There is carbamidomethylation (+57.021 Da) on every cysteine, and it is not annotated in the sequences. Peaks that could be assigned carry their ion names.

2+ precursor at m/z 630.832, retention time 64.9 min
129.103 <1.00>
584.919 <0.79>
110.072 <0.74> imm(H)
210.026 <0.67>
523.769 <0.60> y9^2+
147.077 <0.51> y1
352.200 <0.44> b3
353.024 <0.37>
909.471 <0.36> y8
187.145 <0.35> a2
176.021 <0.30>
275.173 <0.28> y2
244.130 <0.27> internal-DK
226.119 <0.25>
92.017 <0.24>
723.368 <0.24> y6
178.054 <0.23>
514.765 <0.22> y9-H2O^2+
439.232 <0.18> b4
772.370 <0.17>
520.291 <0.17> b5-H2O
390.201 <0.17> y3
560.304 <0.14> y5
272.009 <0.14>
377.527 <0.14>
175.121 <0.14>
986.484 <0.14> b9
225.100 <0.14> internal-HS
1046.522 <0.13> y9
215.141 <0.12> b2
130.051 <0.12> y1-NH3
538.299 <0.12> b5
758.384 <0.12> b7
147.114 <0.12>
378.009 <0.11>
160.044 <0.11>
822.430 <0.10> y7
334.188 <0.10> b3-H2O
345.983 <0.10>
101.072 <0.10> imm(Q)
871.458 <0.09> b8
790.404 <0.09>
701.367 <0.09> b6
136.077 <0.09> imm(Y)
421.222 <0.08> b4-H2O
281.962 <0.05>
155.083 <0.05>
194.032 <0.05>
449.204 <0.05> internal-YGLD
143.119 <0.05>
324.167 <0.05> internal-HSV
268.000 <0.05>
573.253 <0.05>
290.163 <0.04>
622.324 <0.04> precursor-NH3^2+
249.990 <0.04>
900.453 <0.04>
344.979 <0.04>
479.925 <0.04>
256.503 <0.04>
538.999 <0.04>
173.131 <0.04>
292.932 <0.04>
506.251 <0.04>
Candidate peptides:
1. TLHSVYGLDKQ (99%)
Mods: none
Elemental formula: C56H89N15O18
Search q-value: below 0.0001
Measured neutral mass: 1259.649 Da

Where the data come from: Digestion was done with trypsin. Instrument = Q Exactive.